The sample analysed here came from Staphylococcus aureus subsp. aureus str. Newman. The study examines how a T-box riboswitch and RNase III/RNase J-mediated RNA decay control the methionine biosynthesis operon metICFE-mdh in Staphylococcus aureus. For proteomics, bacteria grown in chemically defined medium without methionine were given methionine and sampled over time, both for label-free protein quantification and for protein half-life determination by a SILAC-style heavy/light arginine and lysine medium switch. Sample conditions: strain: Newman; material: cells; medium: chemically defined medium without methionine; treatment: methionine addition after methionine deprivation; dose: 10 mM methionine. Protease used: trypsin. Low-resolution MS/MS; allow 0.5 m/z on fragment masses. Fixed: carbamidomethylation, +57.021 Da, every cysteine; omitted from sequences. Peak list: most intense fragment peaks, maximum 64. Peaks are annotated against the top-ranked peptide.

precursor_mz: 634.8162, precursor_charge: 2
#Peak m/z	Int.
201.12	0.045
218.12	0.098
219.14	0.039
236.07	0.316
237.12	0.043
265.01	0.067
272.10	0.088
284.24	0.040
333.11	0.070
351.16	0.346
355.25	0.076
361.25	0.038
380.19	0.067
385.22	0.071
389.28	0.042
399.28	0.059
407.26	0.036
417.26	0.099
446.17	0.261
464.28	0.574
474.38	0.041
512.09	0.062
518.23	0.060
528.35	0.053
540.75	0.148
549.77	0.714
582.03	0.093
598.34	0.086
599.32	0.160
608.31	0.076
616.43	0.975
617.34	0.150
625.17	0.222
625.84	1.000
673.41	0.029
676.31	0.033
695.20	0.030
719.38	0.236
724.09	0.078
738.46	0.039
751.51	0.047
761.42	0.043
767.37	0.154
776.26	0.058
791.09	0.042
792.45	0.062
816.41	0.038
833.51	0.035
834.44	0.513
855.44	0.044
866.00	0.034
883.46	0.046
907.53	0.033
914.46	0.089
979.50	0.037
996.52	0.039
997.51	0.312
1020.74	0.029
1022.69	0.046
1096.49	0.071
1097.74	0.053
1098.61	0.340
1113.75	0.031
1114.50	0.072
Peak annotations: 355.25 y3, 518.23 y4, 719.38 y7, 834.44 y8, 997.51 y9, 1098.61 y10, 549.77 y10^2+, 272.10 b3, 914.46 b9, 1114.50 b11, 351.16 y7-H2O^2+, 816.41 y8-H2O, 979.50 y9-H2O, 540.75 y10-H2O^2+, 417.26 b4-H2O, 676.31 b7-H2O, 1096.49 b11-H2O, 407.26 a4, 625.84 precursor-H2O^2+
Proposed sequence: GITYDSGGYSIK[Label:13C(6)15N(2)]
P(correct): 0.99
Modified residues: a heavy SILAC label on K12; Monoisotopic mass: 1267.6176 Da; Error: +0.2 ppm; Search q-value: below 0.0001; Precursor neutral mass: 1267.618 Da